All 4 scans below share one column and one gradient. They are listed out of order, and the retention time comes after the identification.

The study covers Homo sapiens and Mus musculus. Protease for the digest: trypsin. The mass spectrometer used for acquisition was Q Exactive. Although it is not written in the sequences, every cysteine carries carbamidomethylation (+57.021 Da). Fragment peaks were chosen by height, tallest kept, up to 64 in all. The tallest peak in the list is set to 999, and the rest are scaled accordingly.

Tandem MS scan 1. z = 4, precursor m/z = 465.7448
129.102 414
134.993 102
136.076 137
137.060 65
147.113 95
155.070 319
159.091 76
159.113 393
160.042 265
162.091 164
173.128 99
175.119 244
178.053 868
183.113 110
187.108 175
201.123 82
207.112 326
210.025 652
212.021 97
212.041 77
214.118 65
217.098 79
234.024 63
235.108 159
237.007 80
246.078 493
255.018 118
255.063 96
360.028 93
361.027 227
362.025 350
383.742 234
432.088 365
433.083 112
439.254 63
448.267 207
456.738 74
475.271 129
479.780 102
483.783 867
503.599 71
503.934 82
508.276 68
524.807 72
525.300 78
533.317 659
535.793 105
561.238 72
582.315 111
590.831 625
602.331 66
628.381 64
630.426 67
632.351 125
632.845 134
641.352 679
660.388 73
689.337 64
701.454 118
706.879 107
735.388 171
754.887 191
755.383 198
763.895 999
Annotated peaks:
mz,ion
763.895,y14++
483.783,y8++
641.352,y11++
533.317,y9++
590.831,y10++
159.113,int. SV-CO
207.112,a2+
175.119,y1+
383.742,y6++
448.267,y7++
755.383,y14-NH3++
754.887,y14-H2O++
187.108,int. SV
735.388,y13++
235.108,b2+
632.845,y11-NH3++
475.271,y8-NH3++
632.351,y11-H2O++
582.315,y10-NH3++
706.879,y12++
217.098,b2-H2O+
525.300,y4+
524.807,y9-NH3++
508.276,y4-NH3+
214.118,int. VGG
439.254,y7-H2O++
Peptide call: FSVGGMTDVAEIKGHRR (confidence 0.99)
Retention time: 82.9 min

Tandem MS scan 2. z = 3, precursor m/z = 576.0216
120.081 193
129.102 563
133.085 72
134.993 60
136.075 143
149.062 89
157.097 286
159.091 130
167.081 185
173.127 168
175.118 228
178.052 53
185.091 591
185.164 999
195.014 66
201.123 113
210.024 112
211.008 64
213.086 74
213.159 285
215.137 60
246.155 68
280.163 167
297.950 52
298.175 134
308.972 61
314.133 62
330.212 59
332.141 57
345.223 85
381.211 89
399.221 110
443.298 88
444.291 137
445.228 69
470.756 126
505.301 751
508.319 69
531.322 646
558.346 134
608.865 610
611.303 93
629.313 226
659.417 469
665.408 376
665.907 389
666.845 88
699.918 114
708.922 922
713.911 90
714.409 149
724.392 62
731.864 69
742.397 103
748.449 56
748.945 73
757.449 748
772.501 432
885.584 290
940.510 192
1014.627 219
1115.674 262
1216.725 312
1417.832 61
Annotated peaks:
mz,ion
185.164,a2+
708.922,y13++
505.301,y14+++
757.449,y14++
531.322,y5+
608.865,y11++
185.091,int. PS
659.417,y6+
772.501,y7+
665.907,y12++ isotope
665.408,y12++
1216.725,y11+
885.584,y8+
157.097,int. PS-CO
213.159,b2+
1115.674,y10+
175.118,y1+
629.313,int. PSITTE
1014.627,y9+
167.081,int. PS-H2O
173.127,int. SI-CO
280.163,int. LPS-H2O
444.291,y4+
558.346,y10++
298.175,int. LPS
699.918,y13-H2O++
201.123,int. SI
399.221,int. PSIT
443.298,y8++
345.223,y3+
748.945,y14-H2O++ isotope
445.228,int. ITTE
246.155,y2+
215.137,int. IT
330.212,y6++
748.449,y14-H2O++
Peptide call: VLPSITTEILKSVVAR (confidence 0.99)
Retention time: 133.2 min

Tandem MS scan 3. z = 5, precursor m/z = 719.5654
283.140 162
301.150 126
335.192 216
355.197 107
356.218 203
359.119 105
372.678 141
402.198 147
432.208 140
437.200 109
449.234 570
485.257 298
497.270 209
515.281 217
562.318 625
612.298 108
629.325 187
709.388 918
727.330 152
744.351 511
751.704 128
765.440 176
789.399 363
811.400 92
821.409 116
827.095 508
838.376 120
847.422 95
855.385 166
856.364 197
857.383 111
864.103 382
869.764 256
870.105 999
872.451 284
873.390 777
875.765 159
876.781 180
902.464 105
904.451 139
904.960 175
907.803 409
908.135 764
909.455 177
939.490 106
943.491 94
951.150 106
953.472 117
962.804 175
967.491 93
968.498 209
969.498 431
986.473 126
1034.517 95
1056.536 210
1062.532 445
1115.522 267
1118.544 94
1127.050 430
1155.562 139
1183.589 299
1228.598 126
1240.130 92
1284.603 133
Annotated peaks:
mz,ion
870.105,y22+++
709.388,y6+
873.390,b8+
908.135,y23+++ isotope
562.318,y5+
449.234,y4+
744.351,b7+
827.095,y21+++
1062.532,y18++
969.498,y8+
1127.050,y19++
907.803,y23+++
789.399,y20+++
1183.589,y20++
485.257,y8++
872.451,y7+
1115.522,b10+
515.281,b5+
335.192,y3+
1056.536,y9+
497.270,b5-H2O+
968.498,y16++
356.218,int. LEI
856.364,b8-NH3+
629.325,b6+
904.960,y15++ isotope
855.385,b8-H2O+
283.140,b3-H2O+
875.765,b23+++
727.330,b7-NH3+
402.198,b4+
372.678,b7++
432.208,y4-NH3+
904.451,y15++
751.704,y19+++
301.150,b3+
1228.598,b11+
986.473,b9+
437.200,b8++
612.298,b6-NH3+
355.197,y6++
359.119,int. NDE
1118.544,y19-NH3++
967.491,b17++
1240.130,y21++
Peptide call: DGKTLNDELEIIEGMKFDRGYISPYFINTSK (confidence 0.99)
Retention time: 135.3 min

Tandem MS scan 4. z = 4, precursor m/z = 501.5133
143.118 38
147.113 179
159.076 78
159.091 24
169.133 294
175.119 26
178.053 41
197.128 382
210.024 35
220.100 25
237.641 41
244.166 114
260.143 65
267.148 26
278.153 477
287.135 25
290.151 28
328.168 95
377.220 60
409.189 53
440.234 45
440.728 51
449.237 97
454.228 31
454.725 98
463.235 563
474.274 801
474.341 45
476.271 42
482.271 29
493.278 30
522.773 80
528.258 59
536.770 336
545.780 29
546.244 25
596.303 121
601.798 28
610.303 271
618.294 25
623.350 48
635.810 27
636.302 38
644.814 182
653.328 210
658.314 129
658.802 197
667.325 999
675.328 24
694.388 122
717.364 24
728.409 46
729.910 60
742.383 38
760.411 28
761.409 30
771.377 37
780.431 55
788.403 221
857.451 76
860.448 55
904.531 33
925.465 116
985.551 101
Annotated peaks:
mz,ion
667.325,b11++
474.274,y4+
463.235,b8++
278.153,y2+
197.128,int. PV
536.770,b9++
169.133,int. PV-CO
610.303,b10++
788.403,b7+
147.113,y1+
658.314,b11-H2O++
925.465,b8+
454.725,b8-NH3++
328.168,int. PVM
260.143,y2-H2O+
377.220,y3+
528.258,b9-NH3++
409.189,int. FFN
237.641,y4++
771.377,b7-NH3+
454.228,b8-H2O++
760.411,a7+
546.244,int. HFFN
618.294,b5+
Peptide call: QDRFAGLHFFNPVPVMK (confidence 0.99)
Likely also present: SAGACTAAAFLKEFVTHPK (4+), giving b2+ 159.076, y2+ 244.166, b4+ 287.135, y4+ 482.271, y6+ 728.409, y7+ 857.451, y8+ 985.551
Retention time: 127.4 min